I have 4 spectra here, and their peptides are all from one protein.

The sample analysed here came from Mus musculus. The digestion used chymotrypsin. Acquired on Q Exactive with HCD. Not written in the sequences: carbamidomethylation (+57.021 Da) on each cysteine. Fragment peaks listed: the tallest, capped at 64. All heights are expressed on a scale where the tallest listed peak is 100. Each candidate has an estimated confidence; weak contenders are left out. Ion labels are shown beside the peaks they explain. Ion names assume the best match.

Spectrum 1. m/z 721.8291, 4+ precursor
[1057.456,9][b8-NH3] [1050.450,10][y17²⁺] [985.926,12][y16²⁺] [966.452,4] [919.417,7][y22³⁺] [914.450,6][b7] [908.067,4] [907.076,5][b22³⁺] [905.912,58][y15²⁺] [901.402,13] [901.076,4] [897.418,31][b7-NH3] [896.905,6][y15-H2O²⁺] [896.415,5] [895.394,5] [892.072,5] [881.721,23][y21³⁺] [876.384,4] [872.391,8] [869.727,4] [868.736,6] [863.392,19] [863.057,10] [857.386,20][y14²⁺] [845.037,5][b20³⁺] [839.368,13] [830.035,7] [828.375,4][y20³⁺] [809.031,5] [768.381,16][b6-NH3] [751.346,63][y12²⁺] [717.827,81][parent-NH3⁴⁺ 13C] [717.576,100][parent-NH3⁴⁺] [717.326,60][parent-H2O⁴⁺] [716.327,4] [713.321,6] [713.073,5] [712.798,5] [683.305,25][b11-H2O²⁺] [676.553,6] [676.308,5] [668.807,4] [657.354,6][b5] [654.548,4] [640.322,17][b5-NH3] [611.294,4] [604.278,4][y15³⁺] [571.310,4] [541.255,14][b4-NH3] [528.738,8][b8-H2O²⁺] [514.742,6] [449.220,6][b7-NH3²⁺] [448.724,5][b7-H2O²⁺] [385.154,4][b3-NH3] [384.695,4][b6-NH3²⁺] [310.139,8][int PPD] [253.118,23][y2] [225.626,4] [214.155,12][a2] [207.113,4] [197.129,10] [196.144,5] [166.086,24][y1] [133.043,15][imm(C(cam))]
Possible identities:
1. QLCRVQECPPDGRSFREEQCVSF, probability 99%

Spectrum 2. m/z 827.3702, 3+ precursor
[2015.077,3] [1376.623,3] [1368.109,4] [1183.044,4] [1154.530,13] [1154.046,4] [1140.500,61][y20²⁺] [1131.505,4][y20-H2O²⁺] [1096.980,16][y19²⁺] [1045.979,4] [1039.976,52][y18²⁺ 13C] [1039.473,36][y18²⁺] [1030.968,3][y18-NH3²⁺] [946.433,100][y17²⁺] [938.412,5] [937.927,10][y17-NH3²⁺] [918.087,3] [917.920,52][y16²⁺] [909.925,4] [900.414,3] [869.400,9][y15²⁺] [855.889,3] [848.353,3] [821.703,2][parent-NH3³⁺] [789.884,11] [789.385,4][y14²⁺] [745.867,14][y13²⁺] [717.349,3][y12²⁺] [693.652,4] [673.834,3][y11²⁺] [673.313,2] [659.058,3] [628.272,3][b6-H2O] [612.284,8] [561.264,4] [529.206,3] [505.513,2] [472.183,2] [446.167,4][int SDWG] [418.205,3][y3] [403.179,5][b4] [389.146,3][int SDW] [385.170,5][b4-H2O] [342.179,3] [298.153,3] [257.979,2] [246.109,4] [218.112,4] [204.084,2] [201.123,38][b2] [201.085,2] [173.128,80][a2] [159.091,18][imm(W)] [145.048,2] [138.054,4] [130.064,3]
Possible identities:
1. TVSDWGPCSGSCGQGRTIRHVY, probability 90%

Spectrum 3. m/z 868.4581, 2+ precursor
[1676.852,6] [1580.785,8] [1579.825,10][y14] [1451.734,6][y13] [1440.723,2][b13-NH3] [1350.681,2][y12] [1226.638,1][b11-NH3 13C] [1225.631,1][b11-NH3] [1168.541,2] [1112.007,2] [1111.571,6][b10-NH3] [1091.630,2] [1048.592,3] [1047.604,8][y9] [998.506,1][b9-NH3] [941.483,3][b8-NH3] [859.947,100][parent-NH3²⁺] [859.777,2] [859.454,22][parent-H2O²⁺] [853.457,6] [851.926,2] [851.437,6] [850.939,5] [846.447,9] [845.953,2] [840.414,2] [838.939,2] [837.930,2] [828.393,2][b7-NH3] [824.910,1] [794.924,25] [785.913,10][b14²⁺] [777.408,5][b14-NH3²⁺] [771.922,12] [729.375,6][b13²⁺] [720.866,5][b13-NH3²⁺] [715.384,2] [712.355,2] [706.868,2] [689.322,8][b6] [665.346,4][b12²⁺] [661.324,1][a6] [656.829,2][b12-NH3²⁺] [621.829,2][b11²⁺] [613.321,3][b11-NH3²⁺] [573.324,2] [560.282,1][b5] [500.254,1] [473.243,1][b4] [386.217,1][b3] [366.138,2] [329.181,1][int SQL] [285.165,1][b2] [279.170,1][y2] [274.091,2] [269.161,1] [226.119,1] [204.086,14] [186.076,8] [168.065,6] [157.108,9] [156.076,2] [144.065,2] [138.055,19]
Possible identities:
1. RQTSSERLGLNSQLF, probability 99%

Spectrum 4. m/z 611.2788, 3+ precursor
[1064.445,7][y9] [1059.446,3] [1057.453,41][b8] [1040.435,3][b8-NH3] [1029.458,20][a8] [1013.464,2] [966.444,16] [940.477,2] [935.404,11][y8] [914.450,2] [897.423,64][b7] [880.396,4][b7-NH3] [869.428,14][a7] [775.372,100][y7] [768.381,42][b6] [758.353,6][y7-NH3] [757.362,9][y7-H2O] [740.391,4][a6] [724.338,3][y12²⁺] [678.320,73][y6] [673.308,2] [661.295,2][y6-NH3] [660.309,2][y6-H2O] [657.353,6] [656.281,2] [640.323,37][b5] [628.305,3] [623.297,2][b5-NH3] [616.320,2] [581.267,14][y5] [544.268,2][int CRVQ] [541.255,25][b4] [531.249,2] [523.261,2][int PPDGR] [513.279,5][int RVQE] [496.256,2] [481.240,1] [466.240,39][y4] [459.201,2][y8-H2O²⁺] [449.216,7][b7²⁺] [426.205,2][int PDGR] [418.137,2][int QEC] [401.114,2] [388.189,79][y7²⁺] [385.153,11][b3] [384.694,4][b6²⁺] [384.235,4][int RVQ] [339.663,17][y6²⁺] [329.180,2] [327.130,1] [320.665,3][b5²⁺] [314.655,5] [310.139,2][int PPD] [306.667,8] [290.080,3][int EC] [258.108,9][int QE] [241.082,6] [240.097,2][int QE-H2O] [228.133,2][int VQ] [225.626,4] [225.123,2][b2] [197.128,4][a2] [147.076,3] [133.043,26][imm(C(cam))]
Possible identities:
1. (pyro)-QLCRVQECPPDGRSF, probability 99%

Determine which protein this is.
ADAMTS-like protein 2 (Adamtsl2, Q7TSK7).

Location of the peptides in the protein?
QLCRVQECPPDGRSF (98-112), QLCRVQECPPDGRSFREEQCVSF (98-120), RQTSSERLGLNSQLF (379-393), TVSDWGPCSGSCGQGRTIRHVY (748-769).

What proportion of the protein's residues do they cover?
They account for 60 of the protein's 957 residues (6%).